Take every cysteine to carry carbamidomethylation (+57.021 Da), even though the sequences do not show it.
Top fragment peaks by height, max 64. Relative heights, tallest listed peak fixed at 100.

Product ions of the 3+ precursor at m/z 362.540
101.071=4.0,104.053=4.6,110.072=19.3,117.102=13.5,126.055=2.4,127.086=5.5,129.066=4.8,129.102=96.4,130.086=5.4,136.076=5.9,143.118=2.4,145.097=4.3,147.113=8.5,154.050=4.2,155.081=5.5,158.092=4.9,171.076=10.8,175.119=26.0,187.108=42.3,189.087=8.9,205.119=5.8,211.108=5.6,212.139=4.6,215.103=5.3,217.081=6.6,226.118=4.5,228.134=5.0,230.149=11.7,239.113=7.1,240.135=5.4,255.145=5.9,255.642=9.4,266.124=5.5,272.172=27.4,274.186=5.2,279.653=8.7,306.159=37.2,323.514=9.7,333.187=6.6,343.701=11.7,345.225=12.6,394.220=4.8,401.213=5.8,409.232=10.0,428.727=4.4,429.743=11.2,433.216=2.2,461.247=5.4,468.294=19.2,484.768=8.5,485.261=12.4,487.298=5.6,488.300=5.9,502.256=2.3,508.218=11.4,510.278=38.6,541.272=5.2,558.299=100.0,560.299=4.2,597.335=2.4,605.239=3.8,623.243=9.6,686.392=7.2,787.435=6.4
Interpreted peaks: 101.071 Q immonium; 158.092 y1-NH3; 175.119 y1; 211.108 b2-NH3; 228.134 b2; 279.653 y5++; 333.187 y3; 343.701 y6++; 394.220 y7++; 429.743 y8++; 461.247 y4; 484.768 y9-H2O++; 485.261 y9-NH3++; 541.272 y5-NH3; 558.299 y5; 686.392 y6; 787.435 y7
Candidate peptides:
1. VQATKPQASR | firm
Modifications: none | Intensity explained: 30% | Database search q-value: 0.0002 | Protein: pre-rRNA 2'-O-ribose RNA methyltransferase FTSJ3 (FTSJ3, Q8IY81) | Protein positions: 178-187 | Organism: Homo sapiens | Order not shown by the fragments: V1-Q2, A8-S9

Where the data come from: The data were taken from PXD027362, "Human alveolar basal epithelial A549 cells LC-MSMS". Organism(s): Homo sapiens. Conditions of this sample: strain: A549; material: cell lysate. Enzymatic digestion was performed using trypsin. Instrument = Q Exactive HF; fragmentation = HCD.